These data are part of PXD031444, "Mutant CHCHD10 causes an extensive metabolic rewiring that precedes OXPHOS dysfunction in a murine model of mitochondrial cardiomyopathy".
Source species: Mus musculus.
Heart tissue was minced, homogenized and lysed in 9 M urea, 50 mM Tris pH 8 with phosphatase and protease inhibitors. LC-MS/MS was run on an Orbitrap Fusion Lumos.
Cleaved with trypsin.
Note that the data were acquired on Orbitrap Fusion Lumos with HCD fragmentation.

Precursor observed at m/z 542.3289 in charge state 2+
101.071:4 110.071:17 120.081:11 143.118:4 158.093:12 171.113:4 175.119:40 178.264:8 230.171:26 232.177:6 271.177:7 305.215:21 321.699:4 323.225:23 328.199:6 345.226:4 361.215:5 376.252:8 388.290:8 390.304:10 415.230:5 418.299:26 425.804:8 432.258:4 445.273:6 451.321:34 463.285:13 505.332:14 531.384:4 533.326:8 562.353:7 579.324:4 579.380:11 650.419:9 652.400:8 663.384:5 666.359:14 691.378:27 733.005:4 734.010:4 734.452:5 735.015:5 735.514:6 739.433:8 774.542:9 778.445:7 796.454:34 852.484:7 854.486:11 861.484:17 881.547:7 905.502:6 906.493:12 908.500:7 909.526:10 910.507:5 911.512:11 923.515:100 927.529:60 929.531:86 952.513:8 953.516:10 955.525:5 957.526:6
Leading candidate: [TMTpro]-LSFSGLR - very strong
Chemical formula: C43[13C]7H83N11[15N]2O13
Precursor error: +2.2 ppm
Cleavages seen: 6 of 6
Neutral mass: 1082.643 Da
Residues whose order the peaks leave open: none
Labelled peaks:
ion	m/z
y_1	175.119
y_3	345.226
y_4	432.258
y_5	579.324
y_6	666.359
b_1	418.299
b_2	505.332
b_3	652.400
b_4	739.433
b_5	796.454
y_1-17	158.093
y_2-17	271.177
y_3-17	328.199
y_4-17	415.230
b_5-18	778.445
a_1	390.304
p-18^2	533.326
Imm-F	120.081
intact tag	305.215